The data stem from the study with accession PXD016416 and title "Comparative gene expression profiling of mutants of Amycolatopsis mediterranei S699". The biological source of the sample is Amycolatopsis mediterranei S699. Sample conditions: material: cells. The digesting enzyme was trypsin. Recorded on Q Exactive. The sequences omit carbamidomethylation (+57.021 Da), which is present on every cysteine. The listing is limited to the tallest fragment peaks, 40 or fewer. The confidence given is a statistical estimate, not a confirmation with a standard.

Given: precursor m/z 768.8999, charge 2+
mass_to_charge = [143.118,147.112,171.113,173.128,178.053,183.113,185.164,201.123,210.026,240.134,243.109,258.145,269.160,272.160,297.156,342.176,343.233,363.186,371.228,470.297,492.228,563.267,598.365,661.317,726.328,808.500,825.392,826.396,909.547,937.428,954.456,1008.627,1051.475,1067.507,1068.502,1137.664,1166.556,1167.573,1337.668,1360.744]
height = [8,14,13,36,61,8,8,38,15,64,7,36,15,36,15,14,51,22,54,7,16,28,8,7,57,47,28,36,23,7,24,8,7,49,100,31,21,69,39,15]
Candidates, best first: {"VTGLVNQVYAESEK": 0.99}
Modifications: none
Chemical formula: C67H109N17O24
Calculated monoisotopic mass: 1535.7831 Da
Precursor mass error: +1.4 ppm
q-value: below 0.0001
Source protein: N-acetyltransferase domain-containing protein (RAM_11975, A0A9R0NUM3)
Position in protein: 18-31
Observed mass: 1535.785 Da
Peak labels:
147.112	y1
363.186	y3
492.228	y4
563.267	y5
726.328	y6
825.392	y7
1067.507	y9
1166.556	y10
201.123	b2
258.145	b3
371.228	b4
470.297	b5
183.113	b2-H2O
240.134	b3-H2O
173.128	a2
343.233	a4
143.118	internal GL-CO
171.113	internal GL
243.109	internal NQ
272.160	internal TGL
342.176	internal VNQ